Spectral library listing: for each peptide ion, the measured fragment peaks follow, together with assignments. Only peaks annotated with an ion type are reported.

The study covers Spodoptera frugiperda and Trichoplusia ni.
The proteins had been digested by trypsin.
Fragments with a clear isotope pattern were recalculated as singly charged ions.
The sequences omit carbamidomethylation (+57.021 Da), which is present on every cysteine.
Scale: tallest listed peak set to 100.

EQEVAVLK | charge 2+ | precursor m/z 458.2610
picco 129.102 int. 17 y1-H2O; picco 130.087 int. 14 y1-NH3; picco 147.113 int. 49 y1; picco 171.113 int. 11 int. VA; picco 240.098 int. 82 b2-H2O
picco 242.187 int. 9 y2-H2O; picco 258.109 int. 10 b2; picco 260.197 int. 94 y2; picco 270.181 int. 12 int. VAV; picco 300.156 int. 26 int. EVA
picco 359.265 int. 40 y3; picco 369.141 int. 47 b3-H2O; picco 399.224 int. 17 int. EVAV; picco 430.303 int. 100 y4; picco 468.208 int. 20 b4-H2O
picco 529.371 int. 51 y5; picco 539.244 int. 13 b5-H2O; picco 640.403 int. 18 y6-H2O; picco 658.415 int. 96 y6; picco 768.461 int. 15 y7-H2O
picco 769.445 int. 20 y7-NH3
Probability correct: 99%

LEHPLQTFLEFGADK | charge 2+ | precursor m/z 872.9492
picco 120.080 int. 5 F immonium; picco 129.102 int. 6 y1-H2O; picco 147.112 int. 7 y1; picco 235.120 int. 10 int. HP; picco 262.140 int. 13 y2
picco 267.108 int. 10 int. EH; picco 333.177 int. 4 y3; picco 339.201 int. 9 int. PLQ; picco 362.180 int. 12 b3-H2O; picco 380.193 int. 56 b3
picco 390.201 int. 13 y4; picco 440.250 int. 5 int. PLQT; picco 537.268 int. 17 y5; picco 587.320 int. 4 int. PLQTF; picco 590.331 int. 4 b5
picco 666.313 int. 12 y6; picco 700.402 int. 4 int. PLQTFL; picco 718.389 int. 6 b6; picco 779.393 int. 9 y7; picco 926.460 int. 11 y8
picco 948.495 int. 6 b8-H2O; picco 966.507 int. 5 b8; picco 1027.508 int. 13 y9; picco 1138.546 int. 5 y10-NH3; picco 1155.570 int. 16 y10
picco 1208.630 int. 8 b10; picco 1268.655 int. 18 y11; picco 1347.694 int. 9 y12-H2O; picco 1365.706 int. 100 y12; picco 1484.756 int. 32 y13-H2O
picco 1502.764 int. 28 y13
Probability correct: 99%

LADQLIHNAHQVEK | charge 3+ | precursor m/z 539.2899
picco 129.103 int. 15 y1-H2O; picco 147.113 int. 4 y1; picco 157.134 int. 31 a2; picco 185.129 int. 17 b2; picco 244.092 int. 14 int. DQ
picco 258.145 int. 4 y2-H2O; picco 276.155 int. 4 y2; picco 315.131 int. 12 int. ADQ; picco 357.175 int. 15 int. DQL; picco 375.226 int. 7 y3
picco 428.215 int. 11 b4; picco 541.297 int. 3 b5; picco 594.826 int. 9 y10^2+; picco 707.863 int. 7 y12-NH3^2+; picco 711.370 int. 6 y6
picco 743.386 int. 3 y13-NH3^2+; picco 825.427 int. 19 y7; picco 962.477 int. 62 y8; picco 1075.563 int. 17 y9; picco 1299.688 int. 22 y11-NH3
picco 1316.712 int. 6 y11; picco 1431.741 int. 86 y12; picco 1502.774 int. 100 y13
Probability correct: 99%